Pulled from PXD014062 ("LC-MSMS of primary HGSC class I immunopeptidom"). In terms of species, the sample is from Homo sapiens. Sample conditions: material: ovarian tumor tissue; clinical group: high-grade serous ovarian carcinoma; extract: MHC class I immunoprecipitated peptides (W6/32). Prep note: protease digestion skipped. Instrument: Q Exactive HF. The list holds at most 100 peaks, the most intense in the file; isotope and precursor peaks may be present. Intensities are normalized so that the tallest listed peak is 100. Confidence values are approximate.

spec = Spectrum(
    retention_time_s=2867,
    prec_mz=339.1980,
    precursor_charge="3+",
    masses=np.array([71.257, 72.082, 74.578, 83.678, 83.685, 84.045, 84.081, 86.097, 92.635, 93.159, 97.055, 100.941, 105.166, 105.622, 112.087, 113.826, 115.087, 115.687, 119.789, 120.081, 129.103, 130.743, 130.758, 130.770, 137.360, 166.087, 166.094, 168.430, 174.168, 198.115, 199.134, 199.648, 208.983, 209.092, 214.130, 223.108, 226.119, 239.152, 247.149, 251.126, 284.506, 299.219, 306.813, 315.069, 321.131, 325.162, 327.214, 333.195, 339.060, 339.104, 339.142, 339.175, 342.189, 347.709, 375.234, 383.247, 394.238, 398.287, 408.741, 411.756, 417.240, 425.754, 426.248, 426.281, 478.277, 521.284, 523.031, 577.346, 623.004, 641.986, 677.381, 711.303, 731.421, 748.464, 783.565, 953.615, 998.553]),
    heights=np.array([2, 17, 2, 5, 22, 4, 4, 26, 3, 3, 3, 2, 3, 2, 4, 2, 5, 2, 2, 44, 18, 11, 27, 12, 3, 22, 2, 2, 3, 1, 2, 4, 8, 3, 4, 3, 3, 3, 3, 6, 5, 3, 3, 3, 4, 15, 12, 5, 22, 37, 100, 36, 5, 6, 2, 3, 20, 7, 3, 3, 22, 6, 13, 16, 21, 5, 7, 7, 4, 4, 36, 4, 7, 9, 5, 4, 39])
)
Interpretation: QRGPVRVGF
ID confidence: 99%
Other candidates: none
Modified residues: none
Calculated mass: 1014.5723 Da
Mass error: -0.1 ppm
Source protein: Serine/threonine-protein kinase SIK2 (SIK2, Q9H0K1)
Observed mass: 1014.572 Da
Residues whose order the peaks leave open: Q1-R2
Identified fragments: 72.082 Imm-V, 84.045 Imm-Q-NH3, 112.087 Imm-R-NH3, 120.081 Imm-F, 166.087 y1+, 223.108 y2+, 325.162 b3-NH3+, 333.195 p-H2O+++, 342.189 b3+, 347.709 b6++, 417.240 b8-NH3++, 425.754 b8++, 478.277 y4+, 521.284 b5-NH3+, 577.346 y5+, 677.381 b6-NH3+, 731.421 y7+